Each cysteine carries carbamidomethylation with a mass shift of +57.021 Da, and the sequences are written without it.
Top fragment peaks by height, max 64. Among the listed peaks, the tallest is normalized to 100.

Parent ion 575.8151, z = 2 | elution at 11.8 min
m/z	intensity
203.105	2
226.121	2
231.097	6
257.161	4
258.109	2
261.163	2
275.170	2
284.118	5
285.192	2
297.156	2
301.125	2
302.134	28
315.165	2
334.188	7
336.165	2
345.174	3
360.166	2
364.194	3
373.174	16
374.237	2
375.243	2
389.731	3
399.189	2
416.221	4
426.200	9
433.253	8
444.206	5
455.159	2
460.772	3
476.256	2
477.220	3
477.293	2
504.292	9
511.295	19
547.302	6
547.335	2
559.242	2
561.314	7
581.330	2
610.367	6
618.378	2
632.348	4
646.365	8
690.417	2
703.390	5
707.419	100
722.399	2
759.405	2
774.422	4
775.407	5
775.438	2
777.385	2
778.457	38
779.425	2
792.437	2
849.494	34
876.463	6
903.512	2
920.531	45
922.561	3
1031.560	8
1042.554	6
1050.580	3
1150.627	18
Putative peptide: TEAAAPVHVQK (secure, 99%)
PTMs: none
Elemental formula: C50H83N15O16
Share of listed intensity explained: 78%
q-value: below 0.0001
Protein: Small ribosomal subunit protein uS9 (rpsI, Q57DW2)
Organism: Brucella abortus
Residues the ladder does not order: T1-E2, Q10-K11
Ions assigned: 203.105 a2 | 231.097 b2 | 257.161 y2-H2O | 275.170 y2 | 284.118 b3-H2O | 302.134 b3 | 334.188 internal PVH | 345.174 a4 | 373.174 b4 | 374.237 y3 | 389.731 y7++ | 426.200 b5-H2O | 433.253 internal PVHV | 444.206 b5 | 460.772 y9++ | 511.295 y4 | 561.314 internal PVHVQ | 610.367 y5 | 707.419 y6 | 777.385 b8 | 778.457 y7 | 849.494 y8 | 876.463 b9 | 903.512 y9-NH3 | 920.531 y9 | 1031.560 y10-H2O | 1150.627 p

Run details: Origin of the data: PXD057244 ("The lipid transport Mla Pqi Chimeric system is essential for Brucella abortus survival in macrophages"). The sample was taken from Brucella abortus. Conditions of this sample: material: cell lysate; extract: Strep-tag affinity pull-down of MpcA (MagStrep XT beads). Protease for the digest: trypsin. Measurements were performed with timsTOF Pro as the instrument.